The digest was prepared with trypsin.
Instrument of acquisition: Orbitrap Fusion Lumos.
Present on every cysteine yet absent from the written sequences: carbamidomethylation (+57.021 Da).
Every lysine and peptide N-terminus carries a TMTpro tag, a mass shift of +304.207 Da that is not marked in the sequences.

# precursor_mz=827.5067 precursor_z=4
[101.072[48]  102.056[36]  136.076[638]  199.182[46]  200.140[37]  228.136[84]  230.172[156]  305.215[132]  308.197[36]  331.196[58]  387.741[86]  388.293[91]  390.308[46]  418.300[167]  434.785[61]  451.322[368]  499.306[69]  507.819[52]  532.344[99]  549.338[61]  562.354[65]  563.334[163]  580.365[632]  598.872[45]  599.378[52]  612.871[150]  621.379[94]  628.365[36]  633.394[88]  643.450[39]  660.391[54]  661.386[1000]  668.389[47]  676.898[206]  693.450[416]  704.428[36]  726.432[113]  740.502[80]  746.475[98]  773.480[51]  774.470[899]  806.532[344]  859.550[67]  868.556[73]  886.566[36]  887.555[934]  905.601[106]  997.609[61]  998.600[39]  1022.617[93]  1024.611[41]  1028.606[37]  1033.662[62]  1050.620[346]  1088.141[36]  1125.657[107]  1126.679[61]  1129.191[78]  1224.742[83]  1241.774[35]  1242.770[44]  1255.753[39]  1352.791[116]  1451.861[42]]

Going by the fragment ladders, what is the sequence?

The precursor ion at m/z 827.5067 carries charge 4+, so its neutral mass is 3305.998 Da.

Here is the y series, read from the C-terminus and starting from water plus a proton (19.018):
y1 451.322: +432.304 = K(+304.21)
y2 580.365: +129.043 = E
y3 693.450: +113.085 = L/I
y4 806.532: +113.082 = L/I
y5 905.601: +99.069 = V
y6 1033.662: +128.061 = Q
Subtract the last y ion from the whole peptide (MH+): 2273.34 = residues not identified by this step

The b ladder begins at 1.007 (a proton) and is read from the N-terminus:
b1 418.300: +417.293 = L/I with the terminal +304.21
b2 532.344: +114.044 = N
b3 661.386: +129.042 = E
b4 774.470: +113.084 = L/I
b5 887.555: +113.085 = L/I
b6 1050.620: +163.065 = Y

Across the two ladders, b 1050.620 to the complement of y 1033.662: 1223.73 = residues not identified by this step

The steps fix LNELLY[1223.73]QVLLEK, where a mass stands for residues that they leave open. Any L could be I.

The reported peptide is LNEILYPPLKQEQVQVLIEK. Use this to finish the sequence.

- PPLK[TMTpro]QEQV: calculated 1223.720, observed 1223.73
Peptide mass: 3305.978 Da (calculated).

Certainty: almost certain, 99%
Ions assigned: 661.386 b3, 887.555 b5, 774.470 b4, 136.076 immonium Y, 580.365 y2, 693.450 y3, 451.322 y1, 1050.620 b6, 806.532 y4, 418.300 b1, 563.334 y2-NH3, 305.215 intact tag, 905.601 y5, 532.344 b2, 746.475 a4, 633.394 a3, 228.136 internal QV, 740.502 internal PPLK, 1129.191 y14 2+, 868.556 internal PPLKQ, 562.354 y2-H2O, 1033.662 y6, 997.609 internal PPLKQE, 101.072 immonium Q, 390.308 a1, 1242.770 y8-H2O, 643.450 internal PLK, 200.140 internal QV-CO, 1028.606 internal PLKQEQ, 1088.141 b13 2+, 308.197 internal PPL, 102.056 immonium E